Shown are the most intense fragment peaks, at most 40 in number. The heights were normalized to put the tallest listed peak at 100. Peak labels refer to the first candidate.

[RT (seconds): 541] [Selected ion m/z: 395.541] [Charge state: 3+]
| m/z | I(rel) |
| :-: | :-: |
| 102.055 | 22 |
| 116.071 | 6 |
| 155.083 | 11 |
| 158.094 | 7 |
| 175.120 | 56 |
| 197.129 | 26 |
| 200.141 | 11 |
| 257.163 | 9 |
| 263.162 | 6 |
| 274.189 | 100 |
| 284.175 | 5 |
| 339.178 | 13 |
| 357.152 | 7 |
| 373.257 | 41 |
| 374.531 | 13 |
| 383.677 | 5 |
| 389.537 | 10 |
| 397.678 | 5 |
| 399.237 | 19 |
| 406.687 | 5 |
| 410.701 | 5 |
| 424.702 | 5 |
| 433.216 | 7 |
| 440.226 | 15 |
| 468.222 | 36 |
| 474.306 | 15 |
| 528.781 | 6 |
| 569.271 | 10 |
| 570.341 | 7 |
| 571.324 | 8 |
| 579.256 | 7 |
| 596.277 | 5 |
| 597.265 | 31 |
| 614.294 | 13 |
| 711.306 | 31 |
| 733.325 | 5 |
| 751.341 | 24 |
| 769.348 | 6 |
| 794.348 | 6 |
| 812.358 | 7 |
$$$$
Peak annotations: y1 +R (175.12); y2 +V (274.19); y3 +V (373.26); y4 +T (474.31); b3 +[Glu->pyro-Glu]-EAR (339.18); b4 +E (468.22); b5 +E (597.27); b6 +N (711.31); b7 +T (812.36); b7 2+ (406.69); y1-NH3 (158.09); y2-NH3 (257.16); y5-H2O (570.34); y5-NH3 (571.32); y9-NH3 2+ (528.78); b5-H2O (579.26); b7-H2O (794.35); b7-H2O 2+ (397.68); a2 (155.08); a4 (440.23); a5 (569.27); precursor-H2O 3+ (389.54); imm(E) (102.06)
Candidate: [Glu->pyro-Glu]-EAREENTVVR
Match probability: 70%
Alternatives: anything else 30%
Observed mass: 1183.601 Da

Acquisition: The sample was obtained from Desulfofundulus sp. TPOSR. Experimental condition: strain: TPOSR (DSM 110707); genome: GCF_011393055.1; material: cells; treatment: lactate (20 mM) as electron donor; time: mid-exponential phase. Proteolysis: trypsin. Fragmentation: HCD; instrument: Orbitrap Exploris 480.